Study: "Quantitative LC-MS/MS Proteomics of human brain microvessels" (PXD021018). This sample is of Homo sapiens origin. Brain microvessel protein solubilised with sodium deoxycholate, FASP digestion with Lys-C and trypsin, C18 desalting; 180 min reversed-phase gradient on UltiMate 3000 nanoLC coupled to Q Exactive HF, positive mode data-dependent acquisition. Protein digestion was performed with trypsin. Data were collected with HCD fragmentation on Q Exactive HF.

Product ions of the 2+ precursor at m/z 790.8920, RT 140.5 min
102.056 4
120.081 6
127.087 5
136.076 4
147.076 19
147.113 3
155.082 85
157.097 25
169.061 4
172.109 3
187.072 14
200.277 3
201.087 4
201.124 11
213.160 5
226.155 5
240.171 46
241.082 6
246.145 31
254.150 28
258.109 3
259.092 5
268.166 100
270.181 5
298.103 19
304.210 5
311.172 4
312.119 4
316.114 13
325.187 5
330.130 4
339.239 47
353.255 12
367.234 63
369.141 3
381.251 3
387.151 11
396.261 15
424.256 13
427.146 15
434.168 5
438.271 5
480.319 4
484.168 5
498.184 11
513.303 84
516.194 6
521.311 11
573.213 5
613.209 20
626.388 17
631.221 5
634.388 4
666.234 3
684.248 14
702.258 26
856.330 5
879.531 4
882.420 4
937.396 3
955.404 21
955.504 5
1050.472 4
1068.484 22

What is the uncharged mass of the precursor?
1579.769 Da, the result of (m/z minus 1.00728) times 2.

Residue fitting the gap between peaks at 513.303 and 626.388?
The residue matching the gap of 113.085 is leucine or isoleucine (L/I), residue mass 113.084.

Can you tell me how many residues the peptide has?
Peptide length = 17 residues.

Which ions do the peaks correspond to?
102.06 [a1], 147.08 [y2], 169.06 [b2-H2O], 187.07 [b2], 246.15 [y3], 254.15 [internal-PGV], 258.11 [internal-ADA], 268.17 [internal-IPG], 270.18 [internal-GVI], 298.10 [b3-H2O], 312.12 [internal-EEA-H2O], 316.11 [b3], 325.19 [internal-APGV], 330.13 [internal-EEA], 367.23 [internal-PGVI], 381.25 [internal-IPGI], 387.15 [internal-GEEA], 424.26 [internal-PGIVG], 427.15 [b4-H2O], 498.18 [b5-H2O], 513.30 [y6], 516.19 [b5], 521.31 [internal-PGVIPG], 613.21 [b6-H2O], 626.39 [y7], 631.22 [b6], 684.25 [b7-H2O], 702.26 [b7], 856.33 [b9], 879.53 [y10], 937.40 [b10-H2O], 955.40 [b10], 1050.47 [b11-H2O], 1068.48 [b11]

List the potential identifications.
EGEEADAPGVIPGIVGA
Assignment confidence: 99%

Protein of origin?
CD99 antigen (CD99, P14209), residues 117 to 133.